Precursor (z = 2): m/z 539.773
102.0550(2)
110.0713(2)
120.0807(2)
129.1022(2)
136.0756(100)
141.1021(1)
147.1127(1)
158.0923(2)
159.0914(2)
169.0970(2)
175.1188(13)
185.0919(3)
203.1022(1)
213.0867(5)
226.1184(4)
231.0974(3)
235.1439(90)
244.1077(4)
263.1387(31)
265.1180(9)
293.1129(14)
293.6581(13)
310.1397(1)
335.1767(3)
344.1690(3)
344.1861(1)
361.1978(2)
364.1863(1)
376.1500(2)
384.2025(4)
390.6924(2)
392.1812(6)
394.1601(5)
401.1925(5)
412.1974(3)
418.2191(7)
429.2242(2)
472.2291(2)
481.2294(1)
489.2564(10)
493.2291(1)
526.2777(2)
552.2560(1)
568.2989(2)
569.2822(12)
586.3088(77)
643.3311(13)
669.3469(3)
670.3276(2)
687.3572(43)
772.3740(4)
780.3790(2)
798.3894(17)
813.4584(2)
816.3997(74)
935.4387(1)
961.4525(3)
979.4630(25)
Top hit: VYETPAGWR [0.99]
Modifications: none
Formula: C50H71N13O14
Bond coverage: 8 of 8
Labelled peaks: [(102.0550, "immonium E"), (136.0756, "immonium Y"), (141.1021, "PA-CO internal"), (158.0923, "y(1)-NH3"), (159.0914, "immonium W"), (169.0970, "PA internal"), (175.1188, "y(1)"), (203.1022, "ET-CO internal"), (213.0867, "ET-H2O internal"), (226.1184, "PAG internal"), (231.0974, "ET internal"), (235.1439, "a(2)"), (244.1077, "GW internal"), (263.1387, "b(2)"), (265.1180, "YE-CO internal"), (293.1129, "YE internal"), (293.6581, "y(5)++"), (335.1767, "y(6)-H2O++"), (344.1690, "y(2)-NH3"), (344.1861, "y(6)++"), (361.1978, "y(2)"), (364.1863, "a(3)"), (376.1500, "YET-H2O internal"), (392.1812, "b(3)"), (394.1601, "YET internal"), (401.1925, "y(3)-NH3"), (412.1974, "PAGW internal"), (418.2191, "y(3)"), (472.2291, "y(4)-NH3"), (481.2294, "y(8)-H2O++"), (489.2564, "y(4)"), (493.2291, "b(4)"), (569.2822, "y(5)-NH3"), (586.3088, "y(5)"), (669.3469, "y(6)-H2O"), (670.3276, "y(6)-NH3"), (687.3572, "y(6)"), (798.3894, "y(7)-H2O"), (816.3997, "y(7)"), (961.4525, "y(8)-H2O"), (979.4630, "y(8)")]

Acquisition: Taxonomy: Homo sapiens. Conditions of this sample: clinical group: histologically normal; time: adult; material: heart; extract: basic reversed-phase peptide fractionation; method: basic reversed-phase fractionation, LTQ Orbitrap Velos; fraction: 04. Ion dissociation was performed by HCD.